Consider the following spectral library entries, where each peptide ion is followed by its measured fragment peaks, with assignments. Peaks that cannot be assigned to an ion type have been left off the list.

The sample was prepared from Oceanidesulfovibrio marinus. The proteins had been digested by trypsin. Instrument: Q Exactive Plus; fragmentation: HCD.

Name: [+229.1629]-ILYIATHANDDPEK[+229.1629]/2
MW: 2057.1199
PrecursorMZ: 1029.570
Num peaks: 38
230.1697 16 whole tag
315.2585 5 a1
343.2533 16 b1
376.2749 14 y1
456.3372 15 b2
505.3169 1 y2
584.3600 2 y3-H2O
591.4055 2 a3
602.3701 100 y3
619.4002 19 b3
704.4897 1 a4
717.3968 14 y4
720.3699 1 y11^2
732.4844 17 b4
801.9001 1 y12^2
803.5215 14 b5
832.4247 2 y5
858.4423 3 y13^2
886.5596 2 b6-H2O
904.5699 11 b6
946.4672 6 y6
1013.6351 2 a7
1017.5046 8 y7
1020.5616 8 precursor-H2O^2
1023.6142 2 b7-H2O
1041.6261 5 b7
1112.6680 4 b8
1154.5626 8 y8
1226.7052 2 b9
1255.6117 6 y9
1326.6475 9 y10
1341.7361 8 b10
1438.7507 1 b11-H2O
1439.7340 5 y11
1456.7614 27 b11
1602.7969 4 y12
1682.8617 2 b13
1715.8734 3 y13
ID confidence: 0.99

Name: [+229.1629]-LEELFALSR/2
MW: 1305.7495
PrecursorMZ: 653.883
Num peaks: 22
112.0871 10 imm. R-NH3
120.0810 78 imm. F
158.0924 21 y1-NH3
175.1190 91 y1
230.1702 100 whole tag
245.1243 30 y2-NH3
262.1508 10 y2
315.2583 18 a1
343.2536 34 b1
358.2082 13 y3-NH3
446.2723 8 y4
472.2967 22 b2
593.3395 9 y5
601.3385 25 b3
706.4233 18 y6
714.4221 34 b4
835.4689 16 y7
861.4924 29 b5
932.5287 52 b6
964.5109 24 y8
1045.6122 17 b7
1132.6366 11 b8
ID confidence: 0.99